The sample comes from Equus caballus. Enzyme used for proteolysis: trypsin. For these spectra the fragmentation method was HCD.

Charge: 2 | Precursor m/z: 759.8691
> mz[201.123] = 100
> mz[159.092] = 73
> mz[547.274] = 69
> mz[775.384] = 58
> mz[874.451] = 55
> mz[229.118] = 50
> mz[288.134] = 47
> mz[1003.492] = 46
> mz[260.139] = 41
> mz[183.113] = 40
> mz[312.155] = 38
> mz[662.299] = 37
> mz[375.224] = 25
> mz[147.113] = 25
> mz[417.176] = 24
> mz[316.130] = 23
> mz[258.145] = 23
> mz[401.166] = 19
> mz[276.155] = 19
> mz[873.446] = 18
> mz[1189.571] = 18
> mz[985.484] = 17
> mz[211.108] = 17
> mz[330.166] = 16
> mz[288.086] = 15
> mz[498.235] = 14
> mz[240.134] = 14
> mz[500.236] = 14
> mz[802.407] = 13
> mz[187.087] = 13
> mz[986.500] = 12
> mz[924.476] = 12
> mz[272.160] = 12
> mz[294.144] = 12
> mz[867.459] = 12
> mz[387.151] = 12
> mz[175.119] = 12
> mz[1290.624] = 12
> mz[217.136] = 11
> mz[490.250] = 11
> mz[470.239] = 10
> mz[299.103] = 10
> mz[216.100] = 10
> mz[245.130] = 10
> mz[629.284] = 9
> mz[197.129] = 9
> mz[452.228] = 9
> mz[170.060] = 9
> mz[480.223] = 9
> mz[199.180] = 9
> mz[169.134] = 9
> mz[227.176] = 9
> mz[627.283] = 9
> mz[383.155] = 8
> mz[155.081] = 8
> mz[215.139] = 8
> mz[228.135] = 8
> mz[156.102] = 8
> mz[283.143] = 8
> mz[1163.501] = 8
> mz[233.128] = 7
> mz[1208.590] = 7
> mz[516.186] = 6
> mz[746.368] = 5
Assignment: EVTWEVLDGDVEK
Certainty: 0.99
Mods: none; Precursor error: -0.9 ppm; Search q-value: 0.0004; Protein match: La ribonucleoprotein (SSB, A0A9L0S4G1); Position in protein: 311-323; Stretches of unproven order: E1-V2
Explained peaks: 147.113 (y1), 159.092 (W immonium), 201.123 (a2), 211.108 (b2-H2O), 229.118 (b2), 258.145 (y2-H2O), 260.139 (internal TW-CO), 276.155 (y2), 288.134 (internal TW), 312.155 (b3-H2O), 316.130 (internal WE), 330.166 (b3), 375.224 (y3), 387.151 (internal DGDV), 401.166 (internal LDGD), 417.176 (internal TWE), 490.250 (y4), 498.235 (b4-H2O), 547.274 (y5), 627.283 (b5-H2O), 662.299 (y6), 775.384 (y7), 874.451 (y8), 985.484 (y9-H2O), 1003.492 (y9), 1189.571 (y10), 1290.624 (y11)